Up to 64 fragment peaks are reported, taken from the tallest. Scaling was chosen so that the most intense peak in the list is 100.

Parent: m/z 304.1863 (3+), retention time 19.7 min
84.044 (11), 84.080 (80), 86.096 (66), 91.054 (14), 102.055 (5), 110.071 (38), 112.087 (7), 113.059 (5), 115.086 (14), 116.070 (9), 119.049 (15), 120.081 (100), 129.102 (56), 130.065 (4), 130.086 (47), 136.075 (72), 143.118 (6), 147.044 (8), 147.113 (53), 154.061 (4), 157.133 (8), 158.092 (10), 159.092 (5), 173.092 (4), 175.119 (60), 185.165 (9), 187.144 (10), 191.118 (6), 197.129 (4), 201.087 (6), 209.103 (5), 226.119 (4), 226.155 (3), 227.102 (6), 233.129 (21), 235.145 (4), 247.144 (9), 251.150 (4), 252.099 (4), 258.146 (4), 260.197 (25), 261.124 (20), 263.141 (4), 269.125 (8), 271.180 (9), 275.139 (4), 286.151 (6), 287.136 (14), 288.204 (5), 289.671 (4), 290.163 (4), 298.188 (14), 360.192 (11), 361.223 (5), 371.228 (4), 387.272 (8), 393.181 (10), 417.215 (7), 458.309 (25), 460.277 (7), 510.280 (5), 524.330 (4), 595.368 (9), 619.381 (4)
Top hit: TTLHAVLR
Confidence in the match: 0.99
Modified residues: none | Calculated mass: 909.5396 Da | Precursor error: -2.8 ppm | Protein: U3 small nucleolar RNA-associated protein 6 protein (TGME49_253520, S8GIZ1) | Protein's organism: Toxoplasma gondii | Residues whose order the peaks leave open: T1-L3
Peak assignments:
86.096: imm L/I
175.119: y1
110.071: imm H
458.309: y4
298.188: y5(2+)
158.092: y1-NH3
271.180: y2-NH3
595.368: y5
387.272: y3
112.087: imm R-NH3
288.204: y2
289.671: y5-NH3(2+)

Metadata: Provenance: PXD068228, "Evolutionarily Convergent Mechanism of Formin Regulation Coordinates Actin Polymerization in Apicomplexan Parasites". Sampled organism(s): Toxoplasma gondii ME49. The digest was prepared with trypsin. Spectra were acquired on Orbitrap Eclipse.